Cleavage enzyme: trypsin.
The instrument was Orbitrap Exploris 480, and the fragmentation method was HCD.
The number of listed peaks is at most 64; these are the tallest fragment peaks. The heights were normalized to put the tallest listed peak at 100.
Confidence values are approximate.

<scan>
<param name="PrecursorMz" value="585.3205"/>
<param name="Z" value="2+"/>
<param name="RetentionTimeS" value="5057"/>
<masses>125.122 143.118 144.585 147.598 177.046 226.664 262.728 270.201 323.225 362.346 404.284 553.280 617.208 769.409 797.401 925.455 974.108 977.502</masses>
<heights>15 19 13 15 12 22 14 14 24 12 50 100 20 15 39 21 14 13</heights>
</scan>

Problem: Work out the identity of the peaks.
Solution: 404.284 b1, 553.280 b2, 769.409 a4, 797.401 b4, 925.455 b6

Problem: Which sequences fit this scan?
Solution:
1) (tmtpro)-VC(mmts)PFAGIL (almost certain, 98%)

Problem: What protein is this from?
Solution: Beta-2-glycoprotein 1 (APOH, P02749), residues 83 to 90.

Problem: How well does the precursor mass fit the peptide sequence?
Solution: Computed m/z 585.3227, giving -3.8 ppm error.

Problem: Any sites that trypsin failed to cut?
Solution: Missed cleavages: none.

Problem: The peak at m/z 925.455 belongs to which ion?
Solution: For m/z 925.455, the assignment is b6: the first 6 residues (VCPFAG), charge 1+.